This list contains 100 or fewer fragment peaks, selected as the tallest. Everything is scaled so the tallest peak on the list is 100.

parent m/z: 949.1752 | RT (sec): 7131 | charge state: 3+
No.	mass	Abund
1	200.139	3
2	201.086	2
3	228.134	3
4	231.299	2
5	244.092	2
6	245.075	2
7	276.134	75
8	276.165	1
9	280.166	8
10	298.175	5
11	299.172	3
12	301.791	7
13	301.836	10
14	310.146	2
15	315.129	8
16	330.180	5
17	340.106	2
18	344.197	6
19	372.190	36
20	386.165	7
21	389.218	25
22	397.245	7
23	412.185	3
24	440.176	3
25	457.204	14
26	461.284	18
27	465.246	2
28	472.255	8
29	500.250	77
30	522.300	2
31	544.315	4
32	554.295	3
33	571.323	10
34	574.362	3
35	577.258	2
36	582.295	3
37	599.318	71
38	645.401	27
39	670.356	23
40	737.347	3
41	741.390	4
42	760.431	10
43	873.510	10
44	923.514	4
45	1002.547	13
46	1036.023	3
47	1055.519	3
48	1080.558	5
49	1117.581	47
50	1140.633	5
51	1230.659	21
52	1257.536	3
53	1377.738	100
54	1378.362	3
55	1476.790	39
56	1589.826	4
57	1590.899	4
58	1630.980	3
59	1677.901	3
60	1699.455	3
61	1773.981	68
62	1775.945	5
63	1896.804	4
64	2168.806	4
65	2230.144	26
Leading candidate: QLFQVAAENAPSIVFIDEIDAIGTKR, probability 0.98
Formula: C128H205N33O40
Calculated mass: 2844.5022 Da
Bonds covered: 13 of 25
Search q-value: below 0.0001
Order not shown by the fragments: Q1-F3, Q4-V5, A6-A10, P11-I13, G23-R26
Fragment ions:
- 200.139: internal QV-CO
- 201.086: internal AE
- 228.134: internal QV
- 244.092: internal EN
- 245.075: internal DE
- 276.134: internal FQ
- 280.166: internal PSI-H2O
- 298.175: internal PSI
- 299.172: internal QVA
- 315.129: internal AEN
- 372.190: b3-NH3
- 386.165: internal AAEN
- 389.218: b3
- 397.245: internal PSIV
- 461.284: y4
- 500.250: b4-NH3
- 574.362: y5
- 599.318: b5-NH3
- 645.401: y6
- 670.356: b6-NH3
- 741.390: b7-NH3
- 760.431: y7
- 873.510: y8
- 1002.547: y9
- 1036.023: y19-NH3^2
- 1055.519: b10-NH3
- 1117.581: y10
- 1230.659: y11
- 1377.738: y12
- 1476.790: y13
- 1773.981: y16
- 2230.144: y21

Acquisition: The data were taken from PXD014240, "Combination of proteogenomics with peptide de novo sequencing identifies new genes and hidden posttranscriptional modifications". organism=Sordaria macrospora. The sample: strain: R19027 (wild type); genotype: wild type; genome: PRJNA391581; material: mycelium; time: 7 days; medium: BMM liquid medium; method: trypsin digestion, pH 8. Digestion of the proteins employed trypsin.